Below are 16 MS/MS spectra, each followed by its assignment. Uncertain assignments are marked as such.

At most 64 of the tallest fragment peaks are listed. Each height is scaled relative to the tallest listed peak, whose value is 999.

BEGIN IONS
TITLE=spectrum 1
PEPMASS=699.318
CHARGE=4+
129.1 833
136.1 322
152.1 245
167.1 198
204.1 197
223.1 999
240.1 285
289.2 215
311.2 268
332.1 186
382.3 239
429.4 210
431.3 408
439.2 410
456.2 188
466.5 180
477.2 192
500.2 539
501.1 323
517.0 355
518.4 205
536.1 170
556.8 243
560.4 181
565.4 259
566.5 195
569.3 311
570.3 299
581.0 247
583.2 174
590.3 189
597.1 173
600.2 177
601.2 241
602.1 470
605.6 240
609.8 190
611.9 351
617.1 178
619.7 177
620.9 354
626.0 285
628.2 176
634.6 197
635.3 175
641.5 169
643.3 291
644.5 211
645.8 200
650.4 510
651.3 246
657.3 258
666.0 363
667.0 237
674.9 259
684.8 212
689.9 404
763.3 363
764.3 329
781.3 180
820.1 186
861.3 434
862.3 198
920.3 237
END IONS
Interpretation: no peptide assigned

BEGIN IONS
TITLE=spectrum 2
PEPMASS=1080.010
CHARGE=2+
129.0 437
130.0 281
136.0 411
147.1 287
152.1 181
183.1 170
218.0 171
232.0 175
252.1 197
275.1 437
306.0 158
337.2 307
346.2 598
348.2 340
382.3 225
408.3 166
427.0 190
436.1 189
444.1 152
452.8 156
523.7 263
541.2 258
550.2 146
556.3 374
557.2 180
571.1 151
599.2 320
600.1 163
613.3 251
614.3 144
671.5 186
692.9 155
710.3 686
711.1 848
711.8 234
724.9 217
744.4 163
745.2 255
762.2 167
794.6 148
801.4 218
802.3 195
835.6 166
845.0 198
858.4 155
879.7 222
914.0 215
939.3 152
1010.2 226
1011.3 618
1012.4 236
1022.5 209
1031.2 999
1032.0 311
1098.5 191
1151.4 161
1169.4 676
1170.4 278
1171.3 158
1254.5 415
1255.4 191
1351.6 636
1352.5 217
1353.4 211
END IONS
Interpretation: AENQRPAEDSALS[+79.9663]PGPLAGAK
Posterior probability: 99%
Other candidates: n/a
Explained intensity: 48%
From protein: Leucine-rich repeat flightless-interacting protein 1 (Lrrfip1, Q3UZ39)
Residues whose order the peaks leave open: A1-R5, P6-D9, L12-S13, P16-L17
Ions assigned: 1031.2 prec-H3PO4++ | 710.3 y(8) | 1169.4 b(11) | 1351.6 b(13)-H3PO4 | 1011.3 b(9) | 346.2 y(4) | 275.1 y(3) | 129.0 y(1)-H2O | 556.3 y(6) | 599.2 b(5) | 147.1 y(1) | 1170.4 b(11) isotope | 613.3 y(7) | 1012.4 b(9) isotope | 1352.5 b(13)-H3PO4 isotope | 724.9 b(14)-H3PO4++ | 1098.5 b(10) | 557.2 y(6) isotope | 218.0 y(2) | 183.1 b(2)-H2O | 600.1 b(5) isotope | 1151.4 b(11)-H2O | 858.4 b(17)-H3PO4++

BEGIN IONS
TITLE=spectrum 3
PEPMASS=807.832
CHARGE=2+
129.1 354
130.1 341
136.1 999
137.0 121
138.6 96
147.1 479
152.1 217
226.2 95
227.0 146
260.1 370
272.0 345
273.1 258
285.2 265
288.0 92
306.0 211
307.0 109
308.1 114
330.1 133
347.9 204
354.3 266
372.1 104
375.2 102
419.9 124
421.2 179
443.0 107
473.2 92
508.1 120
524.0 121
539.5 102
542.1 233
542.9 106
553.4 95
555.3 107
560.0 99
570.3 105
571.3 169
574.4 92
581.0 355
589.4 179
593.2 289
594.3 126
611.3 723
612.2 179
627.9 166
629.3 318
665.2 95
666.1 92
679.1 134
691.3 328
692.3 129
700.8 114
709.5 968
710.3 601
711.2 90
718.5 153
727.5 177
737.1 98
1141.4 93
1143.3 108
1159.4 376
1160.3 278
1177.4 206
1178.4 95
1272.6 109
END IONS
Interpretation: RKSSFS[+79.9663]NS[+79.9663]ADDIK
Posterior probability: 25%
Other candidates: RKSS[+79.9663]FSNS[+79.9663]ADDIK (25%); RKSS[+79.9663]FS[+79.9663]NSADDIK (15%); RKS[+79.9663]SFSNS[+79.9663]ADDIK (15%); none of these (20%)
These differ only in where the modification sits.
From protein: Chromobox protein homolog 5 (Cbx5, Q61686)
Ions assigned, assuming the first: 147.1 y(1) | 260.1 y(2) | 129.1 a(1) | 629.3 b(11)-H3PO4++ | 354.3 b(3)-H2O | 285.2 b(2) | 589.4 b(5)-NH3 | 372.1 b(3) | 375.2 y(3) | 473.2 y(4)-NH3

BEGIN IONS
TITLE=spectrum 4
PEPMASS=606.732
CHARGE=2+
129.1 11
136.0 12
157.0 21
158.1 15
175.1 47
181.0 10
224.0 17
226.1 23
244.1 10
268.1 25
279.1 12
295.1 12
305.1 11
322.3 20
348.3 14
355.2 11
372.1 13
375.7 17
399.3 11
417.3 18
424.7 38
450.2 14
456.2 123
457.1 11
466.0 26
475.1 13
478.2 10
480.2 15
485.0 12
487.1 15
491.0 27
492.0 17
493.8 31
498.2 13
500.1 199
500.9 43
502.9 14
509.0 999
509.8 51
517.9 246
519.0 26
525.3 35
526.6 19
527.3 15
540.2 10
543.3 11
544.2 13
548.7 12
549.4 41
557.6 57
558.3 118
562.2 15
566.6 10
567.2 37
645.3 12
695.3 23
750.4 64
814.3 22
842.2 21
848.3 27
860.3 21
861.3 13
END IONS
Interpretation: RSQGS[+79.9663]S[+79.9663]QFR
Posterior probability: 90%
Other candidates: n/a
Explained intensity: 3%
From protein: Serine/threonine-protein phosphatase 2A 56 kDa regulatory subunit alpha isoform (Ppp2r5a, Q6PD03)
Residues whose order the peaks leave open: R1-F8
Ions assigned: 175.1 y(1) | 226.1 b(2)-H2O | 157.0 y(1)-H2O

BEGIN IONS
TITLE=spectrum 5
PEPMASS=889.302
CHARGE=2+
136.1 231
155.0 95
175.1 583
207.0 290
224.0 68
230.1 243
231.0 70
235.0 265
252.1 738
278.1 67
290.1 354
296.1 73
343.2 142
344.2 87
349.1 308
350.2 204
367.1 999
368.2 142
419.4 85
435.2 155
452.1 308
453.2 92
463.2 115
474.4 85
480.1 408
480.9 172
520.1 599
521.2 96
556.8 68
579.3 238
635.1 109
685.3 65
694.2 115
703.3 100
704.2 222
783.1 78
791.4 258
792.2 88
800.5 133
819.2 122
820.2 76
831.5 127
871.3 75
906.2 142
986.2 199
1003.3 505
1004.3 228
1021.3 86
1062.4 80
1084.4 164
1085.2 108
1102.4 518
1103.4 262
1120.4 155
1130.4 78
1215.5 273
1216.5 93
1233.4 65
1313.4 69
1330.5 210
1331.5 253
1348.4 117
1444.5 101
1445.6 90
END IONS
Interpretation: HNDIVDS[+79.9663]DS[+79.9663]DTEDR
Posterior probability: 98%
Other candidates: n/a
Explained intensity: 50%
From protein: Nucleolar protein 14 (Nop14, Q8R3N1)
Residues whose order the peaks leave open: H1-N2, S7-S9, T11-E12
Ions assigned: 367.1 b(3) | 252.1 b(2) | 520.1 y(4) | 175.1 y(1) | 480.1 b(4) | 290.1 y(2) | 349.1 b(3)-H2O | 452.1 a(4) | 235.0 b(2)-NH3 | 579.3 b(5) | 704.2 y(6)-H3PO4 | 986.2 y(8)-H3PO4 | 1084.4 y(8) | 368.2 b(3) isotope | 819.2 y(7)-H3PO4 | 694.2 b(6) | 463.2 b(4)-NH3 | 635.1 y(5) | 1085.2 y(8) isotope | 521.2 y(4) isotope | 820.2 y(7)-H3PO4 isotope | 1313.4 y(11)-H3PO4 | 224.0 a(2)

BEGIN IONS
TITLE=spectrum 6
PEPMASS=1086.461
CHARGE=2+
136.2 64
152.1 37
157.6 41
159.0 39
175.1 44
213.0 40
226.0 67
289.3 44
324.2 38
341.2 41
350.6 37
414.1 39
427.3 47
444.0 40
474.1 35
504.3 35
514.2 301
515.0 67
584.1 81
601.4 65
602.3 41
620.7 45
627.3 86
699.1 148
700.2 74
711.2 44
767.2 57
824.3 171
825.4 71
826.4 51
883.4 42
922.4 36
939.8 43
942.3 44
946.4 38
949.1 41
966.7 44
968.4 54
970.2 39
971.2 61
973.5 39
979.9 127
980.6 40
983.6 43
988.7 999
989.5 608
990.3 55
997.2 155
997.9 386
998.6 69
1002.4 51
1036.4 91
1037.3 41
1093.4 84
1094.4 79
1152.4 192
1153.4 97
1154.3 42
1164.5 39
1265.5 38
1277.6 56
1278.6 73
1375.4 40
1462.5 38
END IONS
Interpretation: SAAS[+79.9663]REDLAGPDIGAS[+79.9663]PQGGR
Posterior probability: 65%
Other candidates: S[+79.9663]AASREDLAGPDIGAS[+79.9663]PQGGR (30%)
These differ only in where the modification sits.
From protein: Ras-specific guanine nucleotide-releasing factor RalGPS2 (Ralgps2, Q9ERD6)
Ions assigned, assuming the first: 514.2 y(5) | 1152.4 b(12)-H3PO4 | 824.3 y(9)-H3PO4 | 699.1 b(7)-H3PO4 | 1153.4 b(12)-H3PO4 isotope | 1036.4 y(11)-H3PO4 | 1093.4 y(12)-H3PO4 | 584.1 b(6)-H3PO4 | 700.2 b(7)-H3PO4 isotope | 825.4 y(9)-H3PO4 isotope | 515.0 y(5) isotope | 1277.6 y(14)-H3PO4 | 711.2 y(8)-H3PO4 | 175.1 y(1) | 289.3 y(3) | 883.4 b(9)-H3PO4 | 1037.3 y(11)-H3PO4 isotope | 159.0 b(2) | 1164.5 y(13)-H3PO4 | 1265.5 b(13)-H3PO4 | 922.4 y(9)

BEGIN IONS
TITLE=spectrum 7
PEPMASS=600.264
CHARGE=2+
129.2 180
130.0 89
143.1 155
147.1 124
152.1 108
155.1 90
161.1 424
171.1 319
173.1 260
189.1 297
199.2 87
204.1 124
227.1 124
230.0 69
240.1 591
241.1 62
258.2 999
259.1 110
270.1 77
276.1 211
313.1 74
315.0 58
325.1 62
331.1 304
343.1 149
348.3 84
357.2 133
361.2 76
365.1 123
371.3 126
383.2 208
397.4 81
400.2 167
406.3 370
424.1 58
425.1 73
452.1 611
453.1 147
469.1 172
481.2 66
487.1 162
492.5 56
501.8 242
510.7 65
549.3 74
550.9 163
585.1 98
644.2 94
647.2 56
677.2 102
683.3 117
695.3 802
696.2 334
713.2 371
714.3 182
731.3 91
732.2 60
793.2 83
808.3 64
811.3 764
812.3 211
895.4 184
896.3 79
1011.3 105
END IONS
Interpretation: TSSLPESS[+79.9663]PSK
Posterior probability: 90%
Other candidates: n/a
Explained intensity: 45%
From protein: LIM domain and actin-binding protein 1 (Lima1, Q9ERG0)
Residues whose order the peaks leave open: T1-S2, P5-E6, S7-S8, P9-S10
Ions assigned: 258.2 b(3)-H2O | 811.3 y(7) | 161.1 a(2) | 713.2 y(7)-H3PO4 | 406.3 y(7)++ | 171.1 b(2)-H2O | 331.1 y(3) | 189.1 b(2) | 812.3 y(7) isotope | 276.1 b(3) | 129.2 y(1)-H2O | 400.2 y(4)-H3PO4 | 487.1 y(5)-H3PO4 | 371.3 b(4)-H2O | 147.1 y(1) | 1011.3 y(9) | 585.1 y(5) | 361.2 a(4) | 313.1 y(3)-H2O | 481.2 y(4)-NH3

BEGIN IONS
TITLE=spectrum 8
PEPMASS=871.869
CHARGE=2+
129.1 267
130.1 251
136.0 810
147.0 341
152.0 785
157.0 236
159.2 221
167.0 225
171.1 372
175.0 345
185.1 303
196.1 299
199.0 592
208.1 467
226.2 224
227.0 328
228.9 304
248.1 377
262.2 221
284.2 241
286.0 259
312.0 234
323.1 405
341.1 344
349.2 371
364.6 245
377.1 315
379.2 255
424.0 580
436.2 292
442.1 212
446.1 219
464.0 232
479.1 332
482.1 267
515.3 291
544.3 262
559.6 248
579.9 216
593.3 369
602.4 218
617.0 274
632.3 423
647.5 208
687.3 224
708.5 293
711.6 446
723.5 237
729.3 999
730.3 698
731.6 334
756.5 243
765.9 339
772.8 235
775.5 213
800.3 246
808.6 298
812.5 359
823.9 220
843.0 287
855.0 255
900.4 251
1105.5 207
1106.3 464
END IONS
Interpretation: TPSSS[+79.9663]PPVT[+79.9663]PPASETK
Posterior probability: 60%
Other candidates: TPSS[+79.9663]SPPVT[+79.9663]PPASETK (30%); TPS[+79.9663]SSPPVT[+79.9663]PPASETK (5%)
These differ only in where the modification sits.
From protein: Denticleless protein homolog (Dtl, Q3TLR7)
Ions assigned, assuming the first: 729.3 y(7) | 199.0 b(2) | 1106.3 y(10) | 632.3 y(6) | 248.1 y(2) | 171.1 a(2) | 147.0 y(1) | 377.1 y(3) | 129.1 y(1)-H2O | 286.0 b(3) | 772.8 y(14)++ or y(15)-H3PO4++ | 602.4 y(11)++ | 442.1 b(5)-H3PO4 | 1105.5 y(11)-H3PO4

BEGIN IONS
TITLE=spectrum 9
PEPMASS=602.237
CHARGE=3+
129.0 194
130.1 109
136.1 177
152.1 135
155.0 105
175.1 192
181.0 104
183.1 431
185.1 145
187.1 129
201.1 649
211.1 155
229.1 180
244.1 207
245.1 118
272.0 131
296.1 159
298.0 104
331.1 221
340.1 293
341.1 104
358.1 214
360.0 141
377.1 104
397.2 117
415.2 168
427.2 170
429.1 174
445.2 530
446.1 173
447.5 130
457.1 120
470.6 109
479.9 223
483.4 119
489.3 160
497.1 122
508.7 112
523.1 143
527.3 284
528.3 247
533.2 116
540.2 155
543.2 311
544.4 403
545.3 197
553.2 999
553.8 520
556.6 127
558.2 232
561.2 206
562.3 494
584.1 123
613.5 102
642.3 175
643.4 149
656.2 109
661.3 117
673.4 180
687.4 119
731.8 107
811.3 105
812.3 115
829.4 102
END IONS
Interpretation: EVEMSVDDEDINSS[+79.9663]R
Posterior probability: 85%
Other candidates: EVEMSVDDEDINS[+79.9663]SR (10%)
These differ only in where the modification sits.
Explained intensity: 31%
From protein: Anillin (Anln, Q8K298)
Residues whose order the peaks leave open: E1-V2, M4-D10, S13-S14
Ions assigned, assuming the first: 201.1 a(2) | 445.2 y(4)-H3PO4 | 543.2 y(4) | 340.1 b(3)-H2O | 558.2 b(5)-H2O | 331.1 y(3)-H3PO4 | 358.1 b(3) | 244.1 y(2)-H3PO4 | 175.1 y(1) | 229.1 b(2) | 673.4 y(6)-H3PO4 | 429.1 y(3) | 446.1 y(4)-H3PO4 isotope | 211.1 b(2)-H2O | 508.7 y(8)++ or b(9)-H2O++ | 656.2 y(5)

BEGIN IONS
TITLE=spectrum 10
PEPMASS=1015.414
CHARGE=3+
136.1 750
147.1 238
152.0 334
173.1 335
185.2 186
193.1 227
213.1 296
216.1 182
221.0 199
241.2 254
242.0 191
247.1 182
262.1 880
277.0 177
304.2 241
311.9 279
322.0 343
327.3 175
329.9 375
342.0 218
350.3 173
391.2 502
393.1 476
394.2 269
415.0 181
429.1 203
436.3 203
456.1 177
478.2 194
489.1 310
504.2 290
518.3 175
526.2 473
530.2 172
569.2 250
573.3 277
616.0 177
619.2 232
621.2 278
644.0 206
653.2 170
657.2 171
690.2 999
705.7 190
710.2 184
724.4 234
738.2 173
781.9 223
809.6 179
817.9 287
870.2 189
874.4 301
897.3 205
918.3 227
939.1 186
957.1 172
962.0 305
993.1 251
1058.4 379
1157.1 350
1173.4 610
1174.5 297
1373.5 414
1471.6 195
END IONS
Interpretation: unidentified

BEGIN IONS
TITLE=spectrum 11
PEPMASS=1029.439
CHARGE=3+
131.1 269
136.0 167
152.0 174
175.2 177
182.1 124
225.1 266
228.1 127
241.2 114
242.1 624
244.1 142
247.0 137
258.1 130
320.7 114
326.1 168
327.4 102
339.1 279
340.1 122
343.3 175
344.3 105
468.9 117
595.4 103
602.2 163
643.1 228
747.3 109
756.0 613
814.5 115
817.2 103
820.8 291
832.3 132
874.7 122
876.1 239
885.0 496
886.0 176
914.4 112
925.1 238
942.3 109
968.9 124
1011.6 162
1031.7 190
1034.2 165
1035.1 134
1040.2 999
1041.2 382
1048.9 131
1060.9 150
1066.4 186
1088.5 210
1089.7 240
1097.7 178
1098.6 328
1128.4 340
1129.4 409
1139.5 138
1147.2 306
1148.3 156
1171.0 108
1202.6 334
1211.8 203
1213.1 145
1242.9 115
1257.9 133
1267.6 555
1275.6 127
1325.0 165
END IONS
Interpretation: unknown

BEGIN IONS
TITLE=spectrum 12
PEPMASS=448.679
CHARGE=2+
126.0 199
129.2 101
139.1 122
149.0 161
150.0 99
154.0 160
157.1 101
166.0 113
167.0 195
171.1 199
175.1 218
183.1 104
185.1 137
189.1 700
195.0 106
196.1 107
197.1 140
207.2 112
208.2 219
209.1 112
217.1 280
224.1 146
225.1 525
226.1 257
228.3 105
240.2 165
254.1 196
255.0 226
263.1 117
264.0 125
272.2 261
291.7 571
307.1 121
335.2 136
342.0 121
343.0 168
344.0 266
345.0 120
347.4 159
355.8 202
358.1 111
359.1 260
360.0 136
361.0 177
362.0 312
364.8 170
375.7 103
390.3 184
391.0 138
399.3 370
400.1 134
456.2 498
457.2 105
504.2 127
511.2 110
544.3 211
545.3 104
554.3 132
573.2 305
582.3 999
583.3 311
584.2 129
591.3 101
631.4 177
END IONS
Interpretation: SEGS[+79.9663]PSPR
Posterior probability: 98%
Other candidates: n/a
Explained intensity: 39%
From protein: Mitogen-activated protein kinase kinase kinase kinase 4 (Map4k4, P97820)
Residues whose order the peaks leave open: S1-E2, G3-S4
Ions assigned: 582.3 y(6)-H3PO4 | 189.1 a(2) | 291.7 y(6)-H3PO4++ | 456.2 y(4) | 399.3 prec-H3PO4++ | 583.3 y(6)-H3PO4 isotope | 217.1 b(2) | 272.2 y(2) | 359.1 y(3) | 175.1 y(1) | 254.1 y(2)-H2O | 343.0 b(4)-H3PO4 | 457.2 y(4) isotope | 157.1 y(1)-H2O

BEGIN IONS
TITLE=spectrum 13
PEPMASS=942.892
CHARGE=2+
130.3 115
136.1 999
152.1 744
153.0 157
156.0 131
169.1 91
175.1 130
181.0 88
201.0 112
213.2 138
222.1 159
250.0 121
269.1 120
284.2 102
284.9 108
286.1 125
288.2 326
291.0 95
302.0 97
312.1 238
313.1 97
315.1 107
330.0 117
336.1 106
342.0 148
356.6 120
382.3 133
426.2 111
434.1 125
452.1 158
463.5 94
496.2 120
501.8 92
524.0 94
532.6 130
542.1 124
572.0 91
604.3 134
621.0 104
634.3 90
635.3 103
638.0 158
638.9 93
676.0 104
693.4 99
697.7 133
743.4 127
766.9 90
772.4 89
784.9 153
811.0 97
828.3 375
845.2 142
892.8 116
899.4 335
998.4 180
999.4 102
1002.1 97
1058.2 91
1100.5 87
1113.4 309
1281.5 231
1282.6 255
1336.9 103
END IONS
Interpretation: S[+79.9663]TS[+79.9663]PAPADVAPAQEDLR
Posterior probability: 60%
Other candidates: ST[+79.9663]S[+79.9663]PAPADVAPAQEDLR (30%)
These differ only in where the modification sits.
From protein: Ras GTPase-activating protein-binding protein 1 (G3bp1, P97855)
Ions assigned, assuming the first: 828.3 y(7) | 899.4 y(8) | 288.2 y(2) | 1113.4 y(10) | 1281.5 y(12) | 998.4 y(9) | 175.1 y(1) | 269.1 b(2) | 999.4 y(9) isotope

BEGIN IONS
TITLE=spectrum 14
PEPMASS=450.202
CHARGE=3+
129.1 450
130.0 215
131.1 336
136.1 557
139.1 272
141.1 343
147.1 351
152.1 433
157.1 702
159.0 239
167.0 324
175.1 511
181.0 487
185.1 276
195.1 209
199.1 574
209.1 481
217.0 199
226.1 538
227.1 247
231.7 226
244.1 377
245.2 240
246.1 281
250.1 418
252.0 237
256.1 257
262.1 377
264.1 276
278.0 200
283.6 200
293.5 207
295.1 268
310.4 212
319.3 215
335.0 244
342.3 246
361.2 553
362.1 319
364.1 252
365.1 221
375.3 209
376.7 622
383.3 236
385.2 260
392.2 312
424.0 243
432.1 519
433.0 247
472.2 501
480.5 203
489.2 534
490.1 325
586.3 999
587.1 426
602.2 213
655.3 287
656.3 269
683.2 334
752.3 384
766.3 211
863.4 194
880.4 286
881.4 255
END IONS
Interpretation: ASDPQS[+79.9663]PPQVSR
Posterior probability: 90%
Other candidates: AS[+79.9663]DPQSPPQVSR (10%)
These differ only in where the modification sits.
Explained intensity: 30%
From protein: Serine/threonine-protein kinase TAO1 (Taok1, Q5F2E8)
Residues whose order the peaks leave open: A1-S2, D3-S6
Ions assigned, assuming the first: 586.3 y(5) | 157.1 y(1)-H2O | 361.2 y(3) | 489.2 y(4) | 175.1 y(1) | 181.0 y(3)++ | 587.1 y(5) isotope | 262.1 y(2) | 131.1 a(2) | 683.2 y(6) | 880.4 y(8)-H3PO4 | 246.1 a(3) | 256.1 b(3)-H2O | 342.3 y(6)++ | 159.0 b(2)

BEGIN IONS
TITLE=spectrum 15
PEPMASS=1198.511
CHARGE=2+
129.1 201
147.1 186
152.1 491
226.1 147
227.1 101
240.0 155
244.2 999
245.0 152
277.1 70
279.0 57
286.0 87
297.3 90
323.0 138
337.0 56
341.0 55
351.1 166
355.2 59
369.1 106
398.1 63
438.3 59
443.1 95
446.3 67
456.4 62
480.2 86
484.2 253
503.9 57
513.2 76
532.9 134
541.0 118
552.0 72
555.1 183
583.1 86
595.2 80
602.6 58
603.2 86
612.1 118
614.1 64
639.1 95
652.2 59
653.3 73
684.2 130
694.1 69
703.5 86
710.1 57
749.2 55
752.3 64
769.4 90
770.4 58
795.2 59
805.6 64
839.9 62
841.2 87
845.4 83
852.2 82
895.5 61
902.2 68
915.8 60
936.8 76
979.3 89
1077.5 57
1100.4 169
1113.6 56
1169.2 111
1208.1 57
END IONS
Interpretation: [-17.0265]-QKEDVEGVGTS[+79.9663]DGEGAAGLSSDPK
Posterior probability: 60%
Other candidates: [-17.0265]-QKEDVEGVGT[+79.9663]SDGEGAAGLSSDPK (35%)
These differ only in where the modification sits.
From protein: Anaphase-promoting complex subunit CDC26 (Cdc26, Q99JP4)
Ions assigned, assuming the first: 244.2 y(2) | 484.2 b(4) | 129.1 y(1)-H2O | 147.1 y(1) | 555.1 a(5) | 351.1 b(3)-H2O | 240.0 b(2) | 226.1 y(2)-H2O | 369.1 b(3) | 769.4 b(7) | 703.5 y(7) | 583.1 b(5) | 845.4 y(9) | 694.1 b(6)-H2O | 446.3 y(4) | 752.3 b(7)-NH3 | 456.4 a(4)

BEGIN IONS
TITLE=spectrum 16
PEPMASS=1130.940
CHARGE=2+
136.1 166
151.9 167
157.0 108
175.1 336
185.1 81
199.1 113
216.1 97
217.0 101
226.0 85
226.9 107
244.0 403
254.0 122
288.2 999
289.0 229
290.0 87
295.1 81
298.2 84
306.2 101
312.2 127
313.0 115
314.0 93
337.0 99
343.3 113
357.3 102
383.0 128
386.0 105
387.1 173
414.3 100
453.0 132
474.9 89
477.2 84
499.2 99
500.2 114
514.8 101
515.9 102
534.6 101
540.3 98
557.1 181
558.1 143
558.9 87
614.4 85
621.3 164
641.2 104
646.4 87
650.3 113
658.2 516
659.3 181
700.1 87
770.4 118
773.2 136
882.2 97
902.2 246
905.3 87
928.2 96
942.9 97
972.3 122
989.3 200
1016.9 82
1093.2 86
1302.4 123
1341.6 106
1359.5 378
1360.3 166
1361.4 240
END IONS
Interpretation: NESSDS[+79.9663]ALGDSESEDTGPDIR
Posterior probability: 55%
Other candidates: NESS[+79.9663]DSALGDSESEDTGPDIR (20%); NES[+79.9663]SDSALGDSESEDTGPDIR (10%); NESSDSALGDS[+79.9663]ESEDTGPDIR (10%)
These differ only in where the modification sits.
From protein: Folliculin-interacting protein 1 (Fnip1, Q68FD7)
Ions assigned, assuming the first: 288.2 y(2) | 658.2 y(6) | 244.0 b(2) | 1359.5 b(13) | 175.1 y(1) | 902.2 y(8) | 989.3 y(9) | 557.1 y(5) | 659.3 y(6) isotope | 1360.3 b(13) isotope | 773.2 y(7) | 1302.4 y(12)-H2O | 972.3 y(9)-NH3 | 500.2 y(4) | 157.0 y(1)-H2O | 226.9 b(2)-NH3 | 386.0 y(3)-NH3 | 641.2 y(6)-NH3 | 515.9 b(5)-NH3 | 216.1 a(2) | 700.1 b(6) | 226.0 b(2)-H2O

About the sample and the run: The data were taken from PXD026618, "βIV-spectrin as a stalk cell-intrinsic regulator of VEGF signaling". Species: Mus musculus. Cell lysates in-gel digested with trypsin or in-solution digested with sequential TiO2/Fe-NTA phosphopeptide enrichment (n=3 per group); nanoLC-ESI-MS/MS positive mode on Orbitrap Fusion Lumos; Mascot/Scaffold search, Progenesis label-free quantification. MS used: Orbitrap Fusion Lumos. Fragment m/z values are accurate only to about 0.5.